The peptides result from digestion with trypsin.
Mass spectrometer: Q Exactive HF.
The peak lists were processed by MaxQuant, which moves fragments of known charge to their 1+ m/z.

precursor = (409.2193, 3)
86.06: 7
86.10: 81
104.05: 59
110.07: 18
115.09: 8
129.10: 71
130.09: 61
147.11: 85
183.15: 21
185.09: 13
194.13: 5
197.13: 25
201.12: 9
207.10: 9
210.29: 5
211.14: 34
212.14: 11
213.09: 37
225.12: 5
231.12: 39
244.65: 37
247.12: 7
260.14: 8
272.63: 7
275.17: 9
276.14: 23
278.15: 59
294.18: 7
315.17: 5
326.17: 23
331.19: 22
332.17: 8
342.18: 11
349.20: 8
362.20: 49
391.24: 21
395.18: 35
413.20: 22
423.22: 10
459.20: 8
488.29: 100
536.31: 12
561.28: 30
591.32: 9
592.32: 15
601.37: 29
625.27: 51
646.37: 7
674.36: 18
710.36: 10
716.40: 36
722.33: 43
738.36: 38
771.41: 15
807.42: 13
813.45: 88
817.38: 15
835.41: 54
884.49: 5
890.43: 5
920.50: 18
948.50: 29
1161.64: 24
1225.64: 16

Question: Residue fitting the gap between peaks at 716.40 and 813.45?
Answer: A residue mass of 97.05, that of proline (P), matches the observed gap of 97.05.

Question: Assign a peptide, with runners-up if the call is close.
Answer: M[+15.9949]KHPDLPLMK [firm]

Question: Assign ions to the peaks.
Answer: 86.10 (imm. L/I), 104.05 (imm. M), 110.07 (imm. H), 129.10 (y1-H2O), 130.09 (y1-NH3), 147.11 (y1), 183.15 (int LP-CO), 185.09 (int PD-CO), 207.10 (b3++), 211.14 (int LP), 212.14 (b2-CH4SO), 213.09 (int PD), 244.65 (y4++), 260.14 (y2-H2O), 276.14 (b2), 278.15 (y2), 326.17 (int PDL), 342.18 (int PLM), 349.20 (b3-CH4SO), 391.24 (y3), 395.18 (b3-H2O), 413.20 (b3), 423.22 (int PDLP), 488.29 (y4), 536.31 (int PDLPL), 561.28 (b5-CH4SO), 601.37 (y5), 625.27 (b5), 674.36 (b6-CH4SO), 710.36 (a6), 716.40 (y6), 738.36 (b6), 771.41 (b7-CH4SO), 807.42 (a7), 813.45 (y7), 835.41 (b7), 884.49 (b8-CH4SO), 920.50 (a8), 948.50 (b8), 1225.64 (parent)

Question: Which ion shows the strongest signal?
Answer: The peak at m/z 488.29 is the ion y4, which here means the last 4 residues (PLMK), charge 1+.

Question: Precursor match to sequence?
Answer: Against the calculated m/z of 409.2192, the error is +0.2 ppm.

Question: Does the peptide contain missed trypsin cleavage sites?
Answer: Missed cleavages: 1; C-terminal to K2.

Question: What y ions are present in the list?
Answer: y1, y2, y3, y4, y5, y6 and y7.